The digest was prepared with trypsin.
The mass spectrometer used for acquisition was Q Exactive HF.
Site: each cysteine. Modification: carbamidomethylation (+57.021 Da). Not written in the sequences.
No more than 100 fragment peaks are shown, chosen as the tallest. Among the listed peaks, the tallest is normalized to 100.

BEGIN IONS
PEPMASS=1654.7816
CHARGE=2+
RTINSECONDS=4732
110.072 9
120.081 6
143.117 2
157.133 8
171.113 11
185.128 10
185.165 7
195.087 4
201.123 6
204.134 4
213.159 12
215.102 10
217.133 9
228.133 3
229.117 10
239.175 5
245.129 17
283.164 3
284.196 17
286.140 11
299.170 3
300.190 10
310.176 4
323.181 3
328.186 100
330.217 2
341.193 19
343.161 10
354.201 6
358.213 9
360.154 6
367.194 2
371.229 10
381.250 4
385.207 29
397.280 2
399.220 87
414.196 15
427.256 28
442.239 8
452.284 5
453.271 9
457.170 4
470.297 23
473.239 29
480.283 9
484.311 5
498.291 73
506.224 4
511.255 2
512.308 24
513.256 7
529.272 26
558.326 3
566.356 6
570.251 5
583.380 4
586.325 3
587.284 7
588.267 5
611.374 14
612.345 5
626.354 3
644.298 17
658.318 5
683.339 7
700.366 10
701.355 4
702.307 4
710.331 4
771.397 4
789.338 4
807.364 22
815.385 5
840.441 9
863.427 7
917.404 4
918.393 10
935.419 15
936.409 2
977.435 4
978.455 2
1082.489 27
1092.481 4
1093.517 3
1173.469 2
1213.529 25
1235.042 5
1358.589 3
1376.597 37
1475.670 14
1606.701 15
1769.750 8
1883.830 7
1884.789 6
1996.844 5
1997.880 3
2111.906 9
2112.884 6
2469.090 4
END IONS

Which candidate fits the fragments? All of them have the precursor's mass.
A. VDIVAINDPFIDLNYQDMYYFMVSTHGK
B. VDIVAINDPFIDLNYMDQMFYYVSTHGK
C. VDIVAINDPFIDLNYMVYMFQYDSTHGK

C, which is VDIVAINDPFIDLNYMVYMFQYDSTHGK. Compare the matched b and y ions: 16 for A, 17 for B and 20 for C.

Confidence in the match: 0.99
What each peak is: 328.186 (b3); 399.220 (int(DIVA)); 498.291 (b5); 1376.597 (y11); 473.239 (int(DPFI)); 427.256 (b4); 1082.489 (y9); 529.272 (y5); 1213.529 (y10); 470.297 (a5); 807.364 (y7); 341.193 (y3); 284.196 (int(IVA)); 245.129 (int(PF)); 644.298 (y6); 1606.701 (y13); 935.419 (y8); 414.196 (int(AIND)); 1475.670 (y12); 611.374 (b6); 213.159 (int(IV)); 171.113 (int(VA)); 215.102 (b2); 343.161 (int(IND)); 300.190 (a3); 185.128 (int(AI)); 700.366 (int(PFIDLN)); 229.117 (int(DI)); 918.393 (y8-NH3); 217.133 (int(PF-CO)); 840.441 (b8); 2111.906 (y17); 358.213 (int(PFI)); 110.072 (H immonium); 480.283 (b5-H2O); 157.133 (int(AI-CO)); 442.239 (y4); 1769.750 (y14); 185.165 (int(IV-CO)); 120.081 (F immonium); 201.123 (int(DI-CO)); 360.154 (int(DPF)); 204.134 (y2); 506.224 (int(DLNY)); 917.404 (y8-H2O); 583.380 (a6); 195.087 (int(HG)); 310.176 (b3-H2O); 299.170 (int(AIN)); 228.133 (int(IN)); 323.181 (y3-H2O); 586.325 (int(PFIDL)); 1358.589 (y11-H2O); 511.255 (y5-H2O); 143.117 (int(VA-CO)); 397.280 (int(IVAI))